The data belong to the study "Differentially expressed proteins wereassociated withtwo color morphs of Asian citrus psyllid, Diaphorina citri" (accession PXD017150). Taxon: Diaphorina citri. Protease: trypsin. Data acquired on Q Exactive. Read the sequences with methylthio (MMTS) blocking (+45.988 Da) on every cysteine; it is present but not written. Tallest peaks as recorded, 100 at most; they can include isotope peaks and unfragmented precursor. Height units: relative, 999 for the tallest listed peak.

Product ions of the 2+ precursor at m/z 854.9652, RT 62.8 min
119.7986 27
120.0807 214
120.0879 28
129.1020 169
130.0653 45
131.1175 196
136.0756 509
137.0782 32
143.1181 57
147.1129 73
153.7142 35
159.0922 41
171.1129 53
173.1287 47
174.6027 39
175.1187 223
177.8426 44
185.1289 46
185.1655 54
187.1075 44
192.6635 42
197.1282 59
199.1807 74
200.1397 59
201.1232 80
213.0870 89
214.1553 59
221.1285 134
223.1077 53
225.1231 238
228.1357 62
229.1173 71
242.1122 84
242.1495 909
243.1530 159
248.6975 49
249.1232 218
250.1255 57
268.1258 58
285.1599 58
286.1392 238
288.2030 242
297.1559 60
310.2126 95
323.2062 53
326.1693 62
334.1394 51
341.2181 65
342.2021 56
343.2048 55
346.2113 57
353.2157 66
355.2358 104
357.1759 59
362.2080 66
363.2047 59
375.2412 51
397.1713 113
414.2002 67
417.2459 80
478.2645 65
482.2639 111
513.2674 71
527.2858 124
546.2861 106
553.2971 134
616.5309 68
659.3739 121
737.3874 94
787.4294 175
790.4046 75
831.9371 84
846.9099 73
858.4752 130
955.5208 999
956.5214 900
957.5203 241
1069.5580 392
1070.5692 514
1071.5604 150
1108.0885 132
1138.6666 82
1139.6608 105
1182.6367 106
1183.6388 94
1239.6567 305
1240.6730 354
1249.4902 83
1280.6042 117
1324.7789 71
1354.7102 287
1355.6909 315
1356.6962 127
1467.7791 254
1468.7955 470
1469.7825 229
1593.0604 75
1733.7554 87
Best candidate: IQLDGLNPAQLEELR
Certainty: near certain, 99%
PTMs: none
Formula: C74H125N21O25
Calculated monoisotopic mass: 1707.9155 Da
Precursor error: +0.2 ppm
Backbone bonds with an ion: 13 of 14
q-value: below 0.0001
Neutral mass: 1707.916 Da
Stretches of unproven order: I1-Q2
Interpreted peaks: GL-CO internal (143.1181); GL internal (171.1129); y(1) (175.1187); LN-CO internal (200.1397); LD-CO internal (201.1232); a(2) (214.1553); b(2)-NH3 (225.1231); LN internal (228.1357); LD internal (229.1173); b(2) (242.1495); b(2) iso1 (243.1530); LDG internal (286.1392); y(2) (288.2030); PAQ internal (297.1559); b(3) (355.2358); QLD internal (357.1759); QLDG internal (414.2002); y(3) (417.2459); y(8)++ (478.2645); b(5) (527.2858); y(4) (546.2861); y(5) (659.3739); b(7)-NH3 (737.3874); y(6) (787.4294); y(7) (858.4752); y(8) (955.5208); y(8) iso1 (956.5214); y(8) iso2 (957.5203); y(9) (1069.5580); y(9) iso1 (1070.5692); y(10) (1182.6367); y(10) iso1 (1183.6388); y(11) (1239.6567); y(12) (1354.7102); y(13) (1467.7791)